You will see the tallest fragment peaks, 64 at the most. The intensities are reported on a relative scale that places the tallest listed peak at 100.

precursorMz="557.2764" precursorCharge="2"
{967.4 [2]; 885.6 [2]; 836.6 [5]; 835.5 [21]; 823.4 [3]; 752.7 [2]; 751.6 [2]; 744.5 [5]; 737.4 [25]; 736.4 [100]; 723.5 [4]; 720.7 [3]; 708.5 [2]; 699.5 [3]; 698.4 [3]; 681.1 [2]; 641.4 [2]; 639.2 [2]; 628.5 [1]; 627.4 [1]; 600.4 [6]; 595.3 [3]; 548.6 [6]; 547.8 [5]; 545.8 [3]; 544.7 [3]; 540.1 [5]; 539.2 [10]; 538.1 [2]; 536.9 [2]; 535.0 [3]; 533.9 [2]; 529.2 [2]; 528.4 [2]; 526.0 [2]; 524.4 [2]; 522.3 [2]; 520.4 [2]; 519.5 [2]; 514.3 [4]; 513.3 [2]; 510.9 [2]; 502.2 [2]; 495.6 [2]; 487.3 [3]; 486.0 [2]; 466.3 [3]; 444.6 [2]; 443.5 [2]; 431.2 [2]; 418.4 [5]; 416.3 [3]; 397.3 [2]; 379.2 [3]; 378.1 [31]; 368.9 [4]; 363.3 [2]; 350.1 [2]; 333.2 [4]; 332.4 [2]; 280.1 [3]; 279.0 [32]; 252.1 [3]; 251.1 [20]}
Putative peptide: DYVPYITDK
Conf.: 0.98
PTMs: none; Calculated mass: 1112.5390 Da; Intensity explained: 61%; Backbone bonds with an ion: 2 of 8; Neutral mass: 1112.538 Da; Residues the ladder does not order: D1-Y2, P4-K9
Ions assigned: a2 = 251.1; b2 = 279.0; a3 = 350.1; b3 = 378.1; b3 isotope = 379.2; y6 = 736.4; y6 isotope = 737.4; y7 = 835.5; y7 isotope = 836.6

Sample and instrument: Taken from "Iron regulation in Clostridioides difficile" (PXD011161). The sample was sourced from Clostridioides difficile 050-P50-2011. The study examines how Clostridioides difficile adapts to iron limitation and what role the ferric uptake regulator Fur plays, using transcriptomics, proteomics and metabolomics. Wild type and a fur mutant were grown in minimal medium with low (0.2 µM) or high (15 µM) iron and harvested in exponential phase. Sample conditions: material: cells (cytoplasmic proteome); genotype: wild type; treatment: low iron; dose: 0.2 µM iron; time: exponential growth phase; medium: Clostridium difficile minimal medium (CDMM). The protease used was trypsin. Fragmentation was carried out by CID, with LTQ Orbitrap Elite as the instrument. Fragment masses are of low resolution, good to about 0.5 m/z.